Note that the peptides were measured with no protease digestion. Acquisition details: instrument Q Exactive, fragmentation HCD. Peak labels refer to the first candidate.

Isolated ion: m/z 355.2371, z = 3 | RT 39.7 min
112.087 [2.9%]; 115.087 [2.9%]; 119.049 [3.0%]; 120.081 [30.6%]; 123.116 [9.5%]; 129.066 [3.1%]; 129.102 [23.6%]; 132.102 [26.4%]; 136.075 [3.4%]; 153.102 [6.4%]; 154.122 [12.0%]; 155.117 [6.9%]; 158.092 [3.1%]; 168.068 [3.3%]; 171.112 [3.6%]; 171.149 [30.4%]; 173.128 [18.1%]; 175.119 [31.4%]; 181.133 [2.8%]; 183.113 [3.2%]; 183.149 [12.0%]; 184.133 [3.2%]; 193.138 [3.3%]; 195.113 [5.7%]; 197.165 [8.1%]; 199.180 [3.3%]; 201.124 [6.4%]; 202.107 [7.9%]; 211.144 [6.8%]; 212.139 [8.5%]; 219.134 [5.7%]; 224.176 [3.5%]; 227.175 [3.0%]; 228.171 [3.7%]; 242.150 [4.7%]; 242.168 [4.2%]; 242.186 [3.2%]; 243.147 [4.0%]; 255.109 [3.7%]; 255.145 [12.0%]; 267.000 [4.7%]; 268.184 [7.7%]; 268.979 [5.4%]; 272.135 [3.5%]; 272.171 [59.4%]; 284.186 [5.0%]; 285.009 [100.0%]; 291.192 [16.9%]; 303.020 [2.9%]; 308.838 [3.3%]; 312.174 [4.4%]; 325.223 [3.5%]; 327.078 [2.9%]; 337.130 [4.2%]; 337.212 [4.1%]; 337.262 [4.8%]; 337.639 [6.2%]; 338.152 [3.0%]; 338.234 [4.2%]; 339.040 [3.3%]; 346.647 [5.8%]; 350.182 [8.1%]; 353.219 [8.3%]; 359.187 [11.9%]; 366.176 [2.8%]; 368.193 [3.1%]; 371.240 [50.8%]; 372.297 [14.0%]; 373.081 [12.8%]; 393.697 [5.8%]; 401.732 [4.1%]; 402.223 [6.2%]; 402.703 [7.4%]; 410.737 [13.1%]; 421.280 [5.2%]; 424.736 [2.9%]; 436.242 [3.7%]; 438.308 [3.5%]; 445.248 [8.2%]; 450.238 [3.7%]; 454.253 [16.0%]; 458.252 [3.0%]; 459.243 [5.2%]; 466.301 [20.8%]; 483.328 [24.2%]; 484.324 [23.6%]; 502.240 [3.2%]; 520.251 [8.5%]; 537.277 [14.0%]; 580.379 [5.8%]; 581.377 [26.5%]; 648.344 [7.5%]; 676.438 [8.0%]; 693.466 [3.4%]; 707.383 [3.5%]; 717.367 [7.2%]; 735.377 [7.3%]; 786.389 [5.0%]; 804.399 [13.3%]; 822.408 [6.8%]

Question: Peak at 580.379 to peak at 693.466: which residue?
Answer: The difference is 113.087, which corresponds to leucine or isoleucine (L/I), residue mass 113.084.

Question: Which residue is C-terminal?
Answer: That is arginine (R).

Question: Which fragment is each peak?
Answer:
112.09  Imm-R-NH3
158.09  y1-NH3
175.12  y1
224.18  b2-H2O
242.17  b4++
242.19  b2
255.15  y2-NH3
272.17  y2
291.19  y5++
337.26  b3-H2O
338.23  b6-H2O++
371.24  y3
466.30  b4-NH3
483.33  b4
484.32  y4
580.38  b5
581.38  y5
676.44  b6-NH3
693.47  b6

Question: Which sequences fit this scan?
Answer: KLLQPLVPR (confident, 99%)